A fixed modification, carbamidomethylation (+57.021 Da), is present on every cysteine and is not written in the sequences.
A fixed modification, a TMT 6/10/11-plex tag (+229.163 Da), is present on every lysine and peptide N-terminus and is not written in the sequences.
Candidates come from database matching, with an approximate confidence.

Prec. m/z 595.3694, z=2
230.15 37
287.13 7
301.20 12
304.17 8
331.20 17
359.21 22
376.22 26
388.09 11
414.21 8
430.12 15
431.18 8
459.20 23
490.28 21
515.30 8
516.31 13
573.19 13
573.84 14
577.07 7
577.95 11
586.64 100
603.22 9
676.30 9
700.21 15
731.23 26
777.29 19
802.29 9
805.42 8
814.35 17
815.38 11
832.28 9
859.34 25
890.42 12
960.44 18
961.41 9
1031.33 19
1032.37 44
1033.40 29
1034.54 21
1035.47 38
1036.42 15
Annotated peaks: 376.22: y(1), 490.28: y(2), 603.22: y(3), 731.23: y(5), 802.29: y(6), 859.34: y(7), 430.12: y(7)++, 331.20: b(1), 388.09: b(2), 459.20: b(3), 516.31: b(4), 700.21: b(6), 814.35: b(7), 359.21: y(1)-NH3, 586.64: parent-H2O++, 815.38: b(7) isotope
Candidate sequences:
  TGAGALNK (very high, 99%)
Modified residues: only the fixed ones
Chemical formula: C46[13C]8H94N12[15N]2O15
Intensity explained: 49%
Backbone bonds with an ion: 7 of 7
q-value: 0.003
Protein match: Acetyl-CoA carboxylase 1 (ACACA, Q13085)
Location: 1849-1856
Species: Homo sapiens
Order not shown by the fragments: none

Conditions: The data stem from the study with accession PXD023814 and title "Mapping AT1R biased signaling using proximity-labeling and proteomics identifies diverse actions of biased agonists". Source species: Homo sapiens. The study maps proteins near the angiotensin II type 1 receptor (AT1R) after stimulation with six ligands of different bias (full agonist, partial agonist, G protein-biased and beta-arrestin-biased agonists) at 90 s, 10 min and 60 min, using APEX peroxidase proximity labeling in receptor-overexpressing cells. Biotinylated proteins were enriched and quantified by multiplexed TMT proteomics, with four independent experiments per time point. Recorded for this sample: material: cells (streptavidin-enriched proximity-labeled proteins); genotype: doxycycline-inducible AT1R-APEX overexpression; extract: biotin-streptavidin enrichment; method: TMT multiplexed labeling, Orbitrap. For digestion, trypsin was used. How were the ions fragmented? By CID. Low-resolution MS/MS; allow 0.5 m/z on fragment masses.